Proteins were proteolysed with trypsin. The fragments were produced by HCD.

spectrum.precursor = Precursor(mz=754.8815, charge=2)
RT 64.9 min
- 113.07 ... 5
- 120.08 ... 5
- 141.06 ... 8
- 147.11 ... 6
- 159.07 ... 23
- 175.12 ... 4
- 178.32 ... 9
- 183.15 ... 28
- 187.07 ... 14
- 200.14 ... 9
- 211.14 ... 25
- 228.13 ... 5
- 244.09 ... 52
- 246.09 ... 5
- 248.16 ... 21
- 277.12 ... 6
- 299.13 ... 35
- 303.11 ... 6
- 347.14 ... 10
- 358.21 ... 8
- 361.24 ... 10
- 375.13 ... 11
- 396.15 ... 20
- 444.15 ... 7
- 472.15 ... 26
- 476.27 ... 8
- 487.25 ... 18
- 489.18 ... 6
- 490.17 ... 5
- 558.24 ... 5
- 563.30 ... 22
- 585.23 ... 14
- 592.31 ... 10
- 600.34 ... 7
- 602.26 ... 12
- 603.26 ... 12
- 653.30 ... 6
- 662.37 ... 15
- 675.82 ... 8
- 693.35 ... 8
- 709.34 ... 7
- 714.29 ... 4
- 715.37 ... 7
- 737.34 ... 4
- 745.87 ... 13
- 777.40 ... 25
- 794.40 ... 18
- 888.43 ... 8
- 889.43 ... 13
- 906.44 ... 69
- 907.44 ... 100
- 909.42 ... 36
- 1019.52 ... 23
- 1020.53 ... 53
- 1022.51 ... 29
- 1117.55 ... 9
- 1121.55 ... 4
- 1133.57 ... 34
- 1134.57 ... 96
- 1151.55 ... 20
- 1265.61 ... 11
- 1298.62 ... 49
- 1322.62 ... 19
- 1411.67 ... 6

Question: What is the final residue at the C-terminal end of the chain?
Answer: That is arginine (R).

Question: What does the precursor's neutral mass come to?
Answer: In daltons, 1507.748, from (m/z − 1.00728) × 2.

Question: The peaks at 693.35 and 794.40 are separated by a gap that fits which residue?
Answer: The gap is 101.05, which matches threonine (T), residue mass 101.05.

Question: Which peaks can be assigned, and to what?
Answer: 175.12 y1; 592.31 y6; 693.35 y7; 794.40 y8; 909.42 y9; 1022.51 y10; 1151.55 y11; 1298.62 y12; 211.14 b2; 358.21 b3; 487.25 b4; 600.34 b5; 715.37 b6; 183.15 a2; 745.87 prec-H2O++; 120.08 imm. F

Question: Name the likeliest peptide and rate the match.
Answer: PLFEIDTTGSSSVR, probability 99%